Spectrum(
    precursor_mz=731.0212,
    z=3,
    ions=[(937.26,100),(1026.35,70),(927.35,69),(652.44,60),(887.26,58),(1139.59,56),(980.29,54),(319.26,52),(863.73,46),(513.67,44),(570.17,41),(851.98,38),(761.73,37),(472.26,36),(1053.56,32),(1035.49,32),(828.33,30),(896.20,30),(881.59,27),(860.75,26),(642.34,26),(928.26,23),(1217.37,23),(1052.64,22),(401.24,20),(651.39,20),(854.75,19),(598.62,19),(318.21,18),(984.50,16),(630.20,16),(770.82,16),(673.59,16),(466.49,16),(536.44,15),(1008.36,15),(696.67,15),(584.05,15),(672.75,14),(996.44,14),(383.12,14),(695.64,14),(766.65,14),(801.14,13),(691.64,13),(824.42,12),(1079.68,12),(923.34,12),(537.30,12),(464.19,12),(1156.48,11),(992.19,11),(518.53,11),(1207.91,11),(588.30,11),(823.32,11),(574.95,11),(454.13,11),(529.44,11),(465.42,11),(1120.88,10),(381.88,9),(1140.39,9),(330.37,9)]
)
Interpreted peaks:
y(3) 318.21
b(4)-H2O 383.12
b(4) 401.24
b(5)-H2O 454.13
b(5) 472.26
b(11)++ 513.67
y(5) 536.44
b(12)++ 570.17
b(7) 642.34
y(6) 651.39
b(17)++ 770.82
y(8) 823.32
b(9) or b(18)++ 828.33
y(18)++ 860.75
b(19)++ 863.73
y(19)++ 896.20
b(10) 927.35
b(10) iso1 928.26
b(20)++ 937.26
b(11) 1026.35
y(11) 1052.64
b(12) 1139.59
b(12) iso1 1140.39
Assignment: [Acetyl]-TADAAGLDAVVLGDGTADAFNGK
Chance of being right: 85%
Other candidates: something unlisted (15%)
Mass error: -1.0 ppm | Matched intensity: 48% | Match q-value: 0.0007 | Precursor neutral mass: 2190.042 Da

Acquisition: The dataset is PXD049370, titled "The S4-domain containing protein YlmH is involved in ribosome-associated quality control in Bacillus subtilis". Material from Bacillus subtilis subsp. subtilis str. 168 was analysed. Experimental condition: strain: 168; material: cells; medium: LB; extract: anti-FLAG affinity pull-down, in-gel tryptic digest. Cleavage enzyme: trypsin. The instrument used was Q Exactive Plus. Fragments were measured at unit resolution, so match them within 0.5 m/z.